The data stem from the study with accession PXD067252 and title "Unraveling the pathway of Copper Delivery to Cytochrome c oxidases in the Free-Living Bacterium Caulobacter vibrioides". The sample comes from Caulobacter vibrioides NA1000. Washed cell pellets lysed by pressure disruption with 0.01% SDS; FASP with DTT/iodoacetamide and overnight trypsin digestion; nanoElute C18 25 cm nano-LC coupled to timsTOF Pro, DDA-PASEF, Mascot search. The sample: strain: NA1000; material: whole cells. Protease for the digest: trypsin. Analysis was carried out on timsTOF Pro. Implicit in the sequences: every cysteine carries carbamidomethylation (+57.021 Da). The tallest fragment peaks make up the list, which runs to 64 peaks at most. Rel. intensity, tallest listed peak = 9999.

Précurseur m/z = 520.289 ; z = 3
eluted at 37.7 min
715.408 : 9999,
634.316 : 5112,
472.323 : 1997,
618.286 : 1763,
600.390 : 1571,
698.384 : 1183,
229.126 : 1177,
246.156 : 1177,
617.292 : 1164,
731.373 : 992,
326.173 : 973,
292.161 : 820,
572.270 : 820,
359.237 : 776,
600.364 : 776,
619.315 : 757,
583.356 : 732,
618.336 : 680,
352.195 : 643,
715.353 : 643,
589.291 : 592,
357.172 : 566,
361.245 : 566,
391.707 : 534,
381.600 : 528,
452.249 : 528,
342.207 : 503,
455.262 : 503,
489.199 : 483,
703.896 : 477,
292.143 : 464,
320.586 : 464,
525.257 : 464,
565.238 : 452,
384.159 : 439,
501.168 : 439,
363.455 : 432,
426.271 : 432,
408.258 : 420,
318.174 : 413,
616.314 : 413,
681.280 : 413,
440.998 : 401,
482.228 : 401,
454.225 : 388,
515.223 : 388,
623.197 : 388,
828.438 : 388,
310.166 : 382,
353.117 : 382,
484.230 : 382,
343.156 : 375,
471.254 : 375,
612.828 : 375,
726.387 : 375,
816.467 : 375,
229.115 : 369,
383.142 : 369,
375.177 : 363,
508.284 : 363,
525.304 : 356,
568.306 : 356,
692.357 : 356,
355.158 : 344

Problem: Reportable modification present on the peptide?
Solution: No, none.

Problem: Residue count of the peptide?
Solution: 13 residues.

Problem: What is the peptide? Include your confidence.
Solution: YKVENPIDQIIAR
Reliability: 99%

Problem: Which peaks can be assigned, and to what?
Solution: y2 = 246.16, y3 = 359.24, y4 = 472.32, y5 = 600.39, y6 = 715.41, b2 = 292.16, b5 = 634.32, b6 = 731.37, y2-NH3 = 229.13, y5-NH3 = 583.36, y6-NH3 = 698.38, b5-H2O = 616.31, b5-NH3 = 617.29, internal-QIIA = 426.27, internal-ENPI = 454.23, internal-KVEN = 471.25